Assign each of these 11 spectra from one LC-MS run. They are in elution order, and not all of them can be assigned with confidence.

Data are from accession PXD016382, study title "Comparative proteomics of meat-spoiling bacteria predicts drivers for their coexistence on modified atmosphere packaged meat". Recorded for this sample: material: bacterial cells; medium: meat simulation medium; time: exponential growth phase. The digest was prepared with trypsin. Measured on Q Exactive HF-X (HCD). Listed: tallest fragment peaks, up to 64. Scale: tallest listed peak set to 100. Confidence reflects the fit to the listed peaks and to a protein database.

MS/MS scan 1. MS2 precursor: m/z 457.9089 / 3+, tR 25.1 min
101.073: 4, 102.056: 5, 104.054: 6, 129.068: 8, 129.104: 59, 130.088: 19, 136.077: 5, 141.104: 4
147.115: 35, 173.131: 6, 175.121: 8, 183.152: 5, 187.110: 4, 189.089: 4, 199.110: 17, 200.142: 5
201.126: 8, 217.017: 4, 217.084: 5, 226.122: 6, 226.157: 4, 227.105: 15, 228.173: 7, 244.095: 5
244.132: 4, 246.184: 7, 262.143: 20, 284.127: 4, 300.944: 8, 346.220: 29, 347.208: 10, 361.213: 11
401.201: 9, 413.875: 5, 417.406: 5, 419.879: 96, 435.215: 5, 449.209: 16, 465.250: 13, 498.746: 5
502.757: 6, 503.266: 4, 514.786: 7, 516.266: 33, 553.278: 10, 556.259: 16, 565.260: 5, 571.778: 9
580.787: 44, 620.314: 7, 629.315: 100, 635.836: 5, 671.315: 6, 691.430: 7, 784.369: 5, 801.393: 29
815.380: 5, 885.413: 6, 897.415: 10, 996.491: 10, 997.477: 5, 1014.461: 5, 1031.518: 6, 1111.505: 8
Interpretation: IPESSRNPEVDK picked at isotope +1 99%
Theoretical neutral mass: 1369.6838 Da
Explained intensity: 54%
Residues whose order the peaks leave open: S4-E9
Fragment assignments:
y1 147.115
y2 262.143
y3 361.213
y9 1031.518
y9++ 516.266
y10++ 580.787
y11++ 629.315
y11+++ 419.879
y1-H2O 129.104
y1-NH3 130.088
y2-H2O 244.132
y10-H2O++ 571.778
y11-H2O++ 620.314
a2 183.152
internal PESSRN 671.315
E immonium 102.056

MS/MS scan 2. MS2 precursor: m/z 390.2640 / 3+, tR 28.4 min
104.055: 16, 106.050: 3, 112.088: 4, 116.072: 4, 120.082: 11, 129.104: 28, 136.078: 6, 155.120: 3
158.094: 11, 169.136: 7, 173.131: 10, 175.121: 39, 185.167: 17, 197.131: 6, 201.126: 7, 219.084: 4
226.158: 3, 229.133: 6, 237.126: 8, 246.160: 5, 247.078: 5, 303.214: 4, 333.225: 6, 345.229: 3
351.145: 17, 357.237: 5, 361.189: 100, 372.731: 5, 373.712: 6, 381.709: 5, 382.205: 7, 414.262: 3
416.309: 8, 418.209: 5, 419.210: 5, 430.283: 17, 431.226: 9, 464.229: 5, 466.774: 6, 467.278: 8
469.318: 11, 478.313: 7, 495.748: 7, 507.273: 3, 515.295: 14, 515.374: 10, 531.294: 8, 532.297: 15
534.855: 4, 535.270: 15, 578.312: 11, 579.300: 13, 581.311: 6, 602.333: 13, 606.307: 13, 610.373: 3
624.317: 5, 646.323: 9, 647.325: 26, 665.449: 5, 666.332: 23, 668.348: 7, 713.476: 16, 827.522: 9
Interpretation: VLKNPTVLKR picked at isotope +1 99%
Theoretical neutral mass: 1166.7499 Da
Explained intensity: 20%
Residues whose order the peaks leave open: P5-T6
Fragment assignments:
y1 175.121
y2 303.214
y3 416.309
y4 515.374
y6 713.476
y6++ 357.237
y7 827.522
y7++ 414.262
y8++ 478.313
y9++ 534.855
y1-NH3 158.094
a2 185.167
R-NH3 immonium 112.088

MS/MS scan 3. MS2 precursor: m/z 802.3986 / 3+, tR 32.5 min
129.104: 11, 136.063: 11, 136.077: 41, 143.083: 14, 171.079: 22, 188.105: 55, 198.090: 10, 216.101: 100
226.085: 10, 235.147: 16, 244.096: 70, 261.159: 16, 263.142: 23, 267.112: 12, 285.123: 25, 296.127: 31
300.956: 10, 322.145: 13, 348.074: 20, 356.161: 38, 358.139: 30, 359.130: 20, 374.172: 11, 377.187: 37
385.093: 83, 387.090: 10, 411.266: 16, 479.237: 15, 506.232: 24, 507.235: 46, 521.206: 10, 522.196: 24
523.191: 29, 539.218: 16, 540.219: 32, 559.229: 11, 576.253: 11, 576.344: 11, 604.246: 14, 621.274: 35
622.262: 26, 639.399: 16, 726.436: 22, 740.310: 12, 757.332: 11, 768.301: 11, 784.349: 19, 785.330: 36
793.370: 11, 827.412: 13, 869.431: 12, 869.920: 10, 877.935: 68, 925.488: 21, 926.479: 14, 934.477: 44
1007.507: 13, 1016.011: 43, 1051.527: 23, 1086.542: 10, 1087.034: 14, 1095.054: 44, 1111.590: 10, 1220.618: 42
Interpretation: NTSAYITNNADQSVNGDHNLKK picked at isotope +1 90%
Theoretical neutral mass: 2403.1415 Da
Explained intensity: 40%
Residues whose order the peaks leave open: N1-T2, N8-Q12, S13-V14, N15-D17, H18-K22
Fragment assignments:
y5 639.399
y8 925.488
y10 1111.590
y15++ 827.412
y16++ 877.935
y17++ 934.477
y18++ 1016.011
y19++ 1051.527
y20++ 1095.054
b2 216.101
b4 374.172
y1-H2O 129.104
y16-NH3++ 869.431
y18-NH3++ 1007.507
y20-NH3++ 1086.542
b2-H2O 198.090
b3-H2O 285.123
b4-H2O 356.161
a2 188.105
internal SAY 322.145
Y immonium 136.077
y20-NH3++ isotope 1087.034

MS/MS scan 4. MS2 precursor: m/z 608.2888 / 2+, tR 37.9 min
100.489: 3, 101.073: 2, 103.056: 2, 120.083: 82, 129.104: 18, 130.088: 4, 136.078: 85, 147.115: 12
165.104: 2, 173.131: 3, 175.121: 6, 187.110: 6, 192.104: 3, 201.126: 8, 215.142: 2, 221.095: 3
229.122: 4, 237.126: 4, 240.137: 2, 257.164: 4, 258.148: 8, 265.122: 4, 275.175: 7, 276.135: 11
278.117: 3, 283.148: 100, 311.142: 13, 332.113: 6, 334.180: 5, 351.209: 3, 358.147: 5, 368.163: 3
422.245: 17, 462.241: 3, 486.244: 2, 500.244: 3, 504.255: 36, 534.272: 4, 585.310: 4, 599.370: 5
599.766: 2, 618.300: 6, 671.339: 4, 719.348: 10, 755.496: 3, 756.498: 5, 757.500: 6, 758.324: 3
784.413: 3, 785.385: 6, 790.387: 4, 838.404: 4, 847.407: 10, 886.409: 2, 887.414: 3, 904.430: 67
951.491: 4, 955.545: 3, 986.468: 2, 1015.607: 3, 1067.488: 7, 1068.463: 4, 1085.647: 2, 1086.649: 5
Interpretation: FYGGATNPMEK picked at isotope +1 99%
Theoretical neutral mass: 1213.5438 Da
Explained intensity: 73%
Residues whose order the peaks leave open: P8-E10
Fragment assignments:
y1 147.115
y4 504.255
y5 618.300
y6 719.348
y7 790.387
y8 847.407
y9 904.430
y10 1067.488
b2 311.142
b3 368.163
b10 1068.463
y1-H2O 129.104
y1-NH3 130.088
y2-H2O 258.148
y4-H2O 486.244
a2 283.148
internal YG 221.095
internal YGG 278.117
internal PME 358.147
F immonium 120.083
Y immonium 136.078

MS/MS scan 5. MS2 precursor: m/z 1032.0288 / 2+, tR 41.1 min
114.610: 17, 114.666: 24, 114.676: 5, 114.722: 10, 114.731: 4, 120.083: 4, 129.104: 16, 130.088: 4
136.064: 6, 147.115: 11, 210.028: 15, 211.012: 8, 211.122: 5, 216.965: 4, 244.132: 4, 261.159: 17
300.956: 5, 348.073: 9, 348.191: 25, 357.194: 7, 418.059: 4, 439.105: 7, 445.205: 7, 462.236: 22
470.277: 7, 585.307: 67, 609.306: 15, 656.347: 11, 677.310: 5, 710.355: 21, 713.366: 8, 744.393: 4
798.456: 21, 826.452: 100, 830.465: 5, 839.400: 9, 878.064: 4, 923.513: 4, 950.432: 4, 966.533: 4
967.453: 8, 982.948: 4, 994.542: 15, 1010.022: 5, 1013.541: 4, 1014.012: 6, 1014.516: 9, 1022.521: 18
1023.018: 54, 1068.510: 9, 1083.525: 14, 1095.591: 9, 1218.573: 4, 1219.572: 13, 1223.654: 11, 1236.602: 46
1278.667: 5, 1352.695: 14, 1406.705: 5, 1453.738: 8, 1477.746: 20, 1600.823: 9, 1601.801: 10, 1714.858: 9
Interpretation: ARELDAGLPATQETFNSNK picked at isotope +1 99%
Theoretical neutral mass: 2061.0127 Da
Explained intensity: 76%
Residues whose order the peaks leave open: A1-E3
Fragment assignments:
y1 147.115
y2 261.159
y3 348.191
y4 462.236
y5 609.306
y6 710.355
y7 839.400
y8 967.453
y9 1068.510
y11 1236.602
y13 1406.705
y14 1477.746
b3 357.194
b4 470.277
b5 585.307
b6 656.347
b7 713.366
b8 826.452
b9 923.513
b10 994.542
b11 1095.591
b12 1223.654
b13 1352.695
b14 1453.738
b15 1600.823
b16 1714.858
y1-H2O 129.104
y1-NH3 130.088
y2-NH3 244.132
y4-NH3 445.205
y8-NH3 950.432
y11-NH3 1219.572
b2-NH3 211.122
a8 798.456
parent-H2O++ 1022.521
parent-NH3++ 1023.018
F immonium 120.083

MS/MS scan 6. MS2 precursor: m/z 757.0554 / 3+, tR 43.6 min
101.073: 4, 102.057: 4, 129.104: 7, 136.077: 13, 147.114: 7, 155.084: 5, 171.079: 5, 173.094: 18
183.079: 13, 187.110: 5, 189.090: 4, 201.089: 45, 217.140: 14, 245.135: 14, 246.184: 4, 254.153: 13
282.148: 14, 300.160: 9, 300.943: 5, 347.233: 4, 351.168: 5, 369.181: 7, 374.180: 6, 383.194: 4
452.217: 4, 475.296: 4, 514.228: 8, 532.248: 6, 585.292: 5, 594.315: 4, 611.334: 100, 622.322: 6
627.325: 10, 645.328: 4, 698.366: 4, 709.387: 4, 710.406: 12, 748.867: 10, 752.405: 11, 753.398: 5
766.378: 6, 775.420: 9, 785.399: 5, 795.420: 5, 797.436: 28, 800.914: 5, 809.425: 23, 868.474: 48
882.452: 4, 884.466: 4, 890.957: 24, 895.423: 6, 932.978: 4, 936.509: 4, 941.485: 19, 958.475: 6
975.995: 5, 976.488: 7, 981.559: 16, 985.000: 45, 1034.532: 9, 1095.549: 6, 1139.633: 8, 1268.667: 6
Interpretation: EAVSTYNSGDLDKIYHQTVK picked at isotope +1 99%
Theoretical neutral mass: 2267.1070 Da
Explained intensity: 45%
Residues whose order the peaks leave open: E1-A2, S8-I14, Y15-H16
Fragment assignments:
y1 147.114
y2 246.184
y3 347.233
y4 475.296
y6 775.420
y13++ 752.405
y14++ 809.425
y15++ 890.957
y16++ 941.485
y17++ 985.000
y18++ 1034.532
b2 201.089
b3 300.160
y1-H2O 129.104
y14-NH3++ 800.914
y15-NH3++ 882.452
y16-NH3++ 932.978
y17-H2O++ 975.995
y17-NH3++ 976.488
b2-H2O 183.079
b3-H2O 282.148
b4-H2O 369.181
a1 102.057
a2 173.094
internal ST-H2O 171.079
internal VS 187.110
internal ST 189.090
Q immonium 101.073
Y immonium 136.077

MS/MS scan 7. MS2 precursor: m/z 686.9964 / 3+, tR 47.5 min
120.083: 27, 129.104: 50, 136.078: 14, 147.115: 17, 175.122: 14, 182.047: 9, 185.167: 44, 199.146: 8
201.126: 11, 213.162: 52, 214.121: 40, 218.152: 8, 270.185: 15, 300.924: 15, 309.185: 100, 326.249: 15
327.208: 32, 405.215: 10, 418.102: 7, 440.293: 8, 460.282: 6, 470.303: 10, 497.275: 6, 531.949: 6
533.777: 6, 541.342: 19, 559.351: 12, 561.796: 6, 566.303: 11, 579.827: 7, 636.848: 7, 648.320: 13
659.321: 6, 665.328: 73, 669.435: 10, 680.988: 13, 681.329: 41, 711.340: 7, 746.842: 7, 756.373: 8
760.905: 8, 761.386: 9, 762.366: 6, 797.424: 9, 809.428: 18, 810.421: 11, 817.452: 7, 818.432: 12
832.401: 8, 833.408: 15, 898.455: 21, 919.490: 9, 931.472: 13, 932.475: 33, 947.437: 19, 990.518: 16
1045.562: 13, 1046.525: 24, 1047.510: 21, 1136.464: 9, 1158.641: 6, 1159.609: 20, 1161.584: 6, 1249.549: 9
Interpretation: DM[Oxidation]SDSRVEEALKDVYER picked at isotope +1 99%
Theoretical neutral mass: 2056.9371 Da
Explained intensity: 25%
Residues whose order the peaks leave open: S3-D4, S5-E8, V14-E16
Fragment assignments:
y1 175.122
y4 566.303
y5 681.329
y6 809.428
y6++ 405.215
y8++ 497.275
y9++ 561.796
y13++ 797.424
y15++ 898.455
y16+++ 648.320
b10 1136.464
b11 1249.549
b13++ 746.842
parent-CH4SO+++ 665.328
parent-NH3+++ 680.988
Y immonium 136.078

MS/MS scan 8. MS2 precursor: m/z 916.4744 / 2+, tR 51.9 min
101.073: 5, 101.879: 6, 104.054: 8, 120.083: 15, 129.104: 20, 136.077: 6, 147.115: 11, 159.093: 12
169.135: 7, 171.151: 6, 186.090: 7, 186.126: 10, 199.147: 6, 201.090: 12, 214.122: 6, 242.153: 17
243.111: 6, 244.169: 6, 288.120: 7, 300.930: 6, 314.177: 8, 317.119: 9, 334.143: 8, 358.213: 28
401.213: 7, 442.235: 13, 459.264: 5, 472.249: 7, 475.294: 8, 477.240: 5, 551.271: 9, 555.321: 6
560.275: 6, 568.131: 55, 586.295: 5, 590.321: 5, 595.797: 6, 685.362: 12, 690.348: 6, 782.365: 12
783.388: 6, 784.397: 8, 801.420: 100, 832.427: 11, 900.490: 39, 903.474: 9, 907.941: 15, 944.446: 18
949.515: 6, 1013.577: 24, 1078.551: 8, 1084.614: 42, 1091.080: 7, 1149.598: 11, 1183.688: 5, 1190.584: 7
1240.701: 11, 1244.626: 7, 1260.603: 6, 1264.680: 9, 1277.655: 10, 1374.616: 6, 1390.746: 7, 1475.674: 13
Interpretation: VELHEITDGSVLEFDK picked at isotope +1 45%
Fragment assignments:
y1 147.115
y1-H2O 129.104
F immonium 120.083

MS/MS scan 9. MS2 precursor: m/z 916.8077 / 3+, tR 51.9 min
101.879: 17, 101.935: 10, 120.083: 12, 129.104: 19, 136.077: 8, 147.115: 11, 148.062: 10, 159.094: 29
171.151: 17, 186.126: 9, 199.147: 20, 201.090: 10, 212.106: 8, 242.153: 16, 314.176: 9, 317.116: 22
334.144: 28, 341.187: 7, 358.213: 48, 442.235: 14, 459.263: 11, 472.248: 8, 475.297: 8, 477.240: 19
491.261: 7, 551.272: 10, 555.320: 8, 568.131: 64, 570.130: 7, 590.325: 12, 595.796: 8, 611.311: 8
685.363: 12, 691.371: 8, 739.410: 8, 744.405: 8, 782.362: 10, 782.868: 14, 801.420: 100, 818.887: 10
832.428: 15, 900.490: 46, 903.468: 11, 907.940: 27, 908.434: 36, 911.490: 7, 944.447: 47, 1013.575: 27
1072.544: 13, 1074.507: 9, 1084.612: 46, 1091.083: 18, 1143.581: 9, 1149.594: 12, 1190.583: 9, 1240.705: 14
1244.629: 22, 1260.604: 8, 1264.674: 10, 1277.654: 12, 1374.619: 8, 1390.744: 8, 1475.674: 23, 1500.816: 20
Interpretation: NVKDEVFASEAMGQGVAIVPNDNTIK picked at isotope +2 85%
Theoretical neutral mass: 2745.3643 Da
Explained intensity: 38%
Residues whose order the peaks leave open: N1-V6, S9-A11, M12-Q14, P20-N21, N23-I25
Fragment assignments:
y1 147.115
y4 475.297
y5 590.325
y7 801.420
y8 900.490
y9 1013.575
y10 1084.612
y12 1240.705
b6 685.363
b7 832.428
b8 903.468
b11 1190.583
b11++ 595.796
b15++ 782.362
y1-H2O 129.104
y8-NH3++ 442.235
y21-NH3++ 1072.544
b10-H2O++ 551.272
a2 186.126
internal VKDE 472.248
F immonium 120.083
b15++ isotope 782.868

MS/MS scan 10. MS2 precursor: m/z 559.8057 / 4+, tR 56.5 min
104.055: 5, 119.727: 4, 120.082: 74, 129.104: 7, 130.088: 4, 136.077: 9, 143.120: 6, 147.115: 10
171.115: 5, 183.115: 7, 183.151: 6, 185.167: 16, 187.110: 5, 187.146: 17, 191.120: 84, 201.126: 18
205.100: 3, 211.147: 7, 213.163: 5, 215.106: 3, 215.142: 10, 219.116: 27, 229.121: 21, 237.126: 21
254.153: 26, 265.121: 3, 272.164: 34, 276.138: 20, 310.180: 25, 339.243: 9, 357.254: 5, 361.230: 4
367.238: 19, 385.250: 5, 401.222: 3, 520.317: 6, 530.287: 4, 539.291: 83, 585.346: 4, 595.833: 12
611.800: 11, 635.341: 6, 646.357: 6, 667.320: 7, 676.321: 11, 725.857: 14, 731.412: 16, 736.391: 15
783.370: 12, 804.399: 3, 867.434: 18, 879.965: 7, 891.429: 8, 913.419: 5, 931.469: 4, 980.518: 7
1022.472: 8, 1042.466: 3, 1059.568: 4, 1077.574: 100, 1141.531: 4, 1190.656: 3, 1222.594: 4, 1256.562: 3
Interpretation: VITYGTFDMLHYGHINLLK picked at isotope +1 35%
Fragment assignments:
y1 147.115
y3++ 187.146
y15++ 879.965
b2 213.163
y1-H2O 129.104
y1-NH3 130.088
y18-H2O++ 1059.568
a2 185.167
M immonium 104.055
F immonium 120.082
Y immonium 136.077

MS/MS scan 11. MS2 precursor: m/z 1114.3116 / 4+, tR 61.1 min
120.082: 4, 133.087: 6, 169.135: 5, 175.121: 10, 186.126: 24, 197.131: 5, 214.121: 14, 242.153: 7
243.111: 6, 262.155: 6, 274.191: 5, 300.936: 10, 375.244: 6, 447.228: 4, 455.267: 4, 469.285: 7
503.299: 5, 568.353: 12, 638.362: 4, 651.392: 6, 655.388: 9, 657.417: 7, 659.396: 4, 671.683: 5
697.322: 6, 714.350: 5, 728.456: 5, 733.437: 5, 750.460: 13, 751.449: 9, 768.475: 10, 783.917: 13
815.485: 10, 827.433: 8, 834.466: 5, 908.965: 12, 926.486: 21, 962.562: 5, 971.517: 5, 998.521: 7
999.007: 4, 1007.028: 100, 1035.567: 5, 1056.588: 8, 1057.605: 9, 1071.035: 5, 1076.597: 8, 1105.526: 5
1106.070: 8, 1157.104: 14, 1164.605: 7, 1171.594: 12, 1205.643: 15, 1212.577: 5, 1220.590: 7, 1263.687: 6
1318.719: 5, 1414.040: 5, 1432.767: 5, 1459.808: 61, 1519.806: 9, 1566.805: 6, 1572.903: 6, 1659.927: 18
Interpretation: NVGTDNIDFEAAKEFNFNISNVPVYSPNAIAEHSMIQLSR picked at isotope +2 85%
Theoretical neutral mass: 4451.1492 Da
Explained intensity: 46%
Residues whose order the peaks leave open: N1-V2, G3-I7, D8-I19, S20-V22, P23-V24, P27-I30, A31-E32, S34-I36
Fragment assignments:
y1 175.121
y2 262.155
y3 375.244
y4 503.299
y7 834.466
y8 971.517
y10 1171.594
y14++ 783.917
y15++ 827.433
y16++ 908.965
y18++ 1007.028
y18+++ 671.683
y21++ 1157.104
b2 214.121
b7 714.350
b22++ 1220.590
y18-NH3++ 998.521
b7-NH3 697.322
b20-NH3++ 1105.526
a2 186.126
internal VP-CO 169.135
internal VP 197.131
internal IQ 242.153
internal PVYS 447.228
F immonium 120.082